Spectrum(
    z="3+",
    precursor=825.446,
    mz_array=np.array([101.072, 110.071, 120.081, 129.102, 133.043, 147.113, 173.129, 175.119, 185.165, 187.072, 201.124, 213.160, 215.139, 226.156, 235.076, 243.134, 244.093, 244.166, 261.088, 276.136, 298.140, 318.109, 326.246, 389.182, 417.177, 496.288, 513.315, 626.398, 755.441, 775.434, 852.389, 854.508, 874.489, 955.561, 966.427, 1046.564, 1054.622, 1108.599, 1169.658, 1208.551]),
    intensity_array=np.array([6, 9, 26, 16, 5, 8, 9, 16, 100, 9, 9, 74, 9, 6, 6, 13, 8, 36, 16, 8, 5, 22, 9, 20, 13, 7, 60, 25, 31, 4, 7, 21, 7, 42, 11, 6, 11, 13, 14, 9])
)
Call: IVLEGATEHNLQDVTVEIPLQR
Confidence in the match: strong, 90%
Modifications: none; Calculated mass: 2473.3177 Da; Matched intensity: 66%; Backbone bonds with an ion: 10 of 21; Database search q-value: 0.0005; Protein match: UvrABC system protein A (uvrA2, Q0K0W6); Location: 639-660; Organism: Cupriavidus necator
Labelled peaks: 175.119 = y1, 513.315 = y4, 626.398 = y5, 755.441 = y6, 854.508 = y7, 955.561 = y8, 1054.622 = y9, 1169.658 = y10, 213.160 = b2, 326.246 = b3, 496.288 = y4-NH3, 185.165 = a2, 173.129 = int VT-CO, 187.072 = int EG, 201.124 = int VT, 215.139 = int LE-CO, 243.134 = int LE, 244.093 = int QD, 101.072 = Imm-Q, 110.071 = Imm-H

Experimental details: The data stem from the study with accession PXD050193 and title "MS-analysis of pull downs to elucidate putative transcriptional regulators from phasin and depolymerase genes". Source organism: Cupriavidus necator H16. Sample details: strain: Re2058/pCB113 (derived from H16); material: promoter pull-down eluate from crude protein extract; medium: mineral salts medium with canola oil and urea; treatment: promoter DNA pull-down. The protease here was trypsin. Instrument | Q Exactive HF. The peak lists were processed by MaxQuant, which moves fragments of known charge to their 1+ m/z.